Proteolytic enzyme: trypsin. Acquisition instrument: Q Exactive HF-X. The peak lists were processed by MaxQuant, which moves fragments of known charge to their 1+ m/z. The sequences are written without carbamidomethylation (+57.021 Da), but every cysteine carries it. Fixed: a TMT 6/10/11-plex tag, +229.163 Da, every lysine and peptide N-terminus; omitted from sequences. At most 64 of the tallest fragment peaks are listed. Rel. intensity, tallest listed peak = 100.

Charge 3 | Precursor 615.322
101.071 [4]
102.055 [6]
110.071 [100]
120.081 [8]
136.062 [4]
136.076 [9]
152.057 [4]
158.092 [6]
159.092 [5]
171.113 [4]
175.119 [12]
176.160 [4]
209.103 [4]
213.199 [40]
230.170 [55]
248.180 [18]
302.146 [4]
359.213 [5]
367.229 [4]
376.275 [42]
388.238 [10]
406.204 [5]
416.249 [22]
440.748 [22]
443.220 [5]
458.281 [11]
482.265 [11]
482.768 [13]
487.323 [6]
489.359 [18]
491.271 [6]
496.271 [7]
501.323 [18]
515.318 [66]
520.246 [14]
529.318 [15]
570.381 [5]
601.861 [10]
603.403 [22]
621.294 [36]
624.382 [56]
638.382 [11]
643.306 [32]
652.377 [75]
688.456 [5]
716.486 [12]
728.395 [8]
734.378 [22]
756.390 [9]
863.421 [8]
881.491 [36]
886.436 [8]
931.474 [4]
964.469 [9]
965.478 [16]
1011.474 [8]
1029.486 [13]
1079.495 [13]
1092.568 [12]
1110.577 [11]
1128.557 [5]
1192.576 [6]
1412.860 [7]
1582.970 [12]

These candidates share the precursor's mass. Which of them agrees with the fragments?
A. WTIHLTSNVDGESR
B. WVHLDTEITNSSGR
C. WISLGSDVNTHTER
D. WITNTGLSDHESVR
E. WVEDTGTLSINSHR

WVHLDTEITNSSGR, labeled B.

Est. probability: 0.99
Annotation: {"y1 +R": 175.12, "y4 +SSG": 406.20, "y5 +N": 520.25, "y6 +T": 621.29, "y7 +I": 734.38, "y8 +E": 863.42, "y9 +T": 964.47, "y10 +D": 1079.50, "y11 +L": 1192.58, "b1 +W": 416.25, "b2 +V": 515.32, "b3 +H": 652.38, "b5²⁺ +LD": 440.75, "b6²⁺ +T": 491.27, "b7 +E": 1110.58, "y1-NH3": 158.09, "y3-NH3": 302.15, "b6-H2O²⁺": 482.27, "b7-H2O": 1092.57, "a2": 487.32, "a3": 624.38, "imm(E)": 102.06, "imm(H)": 110.07, "imm(W)": 159.09, "intact tag": 230.17, "b6-H2O²⁺+i": 482.77}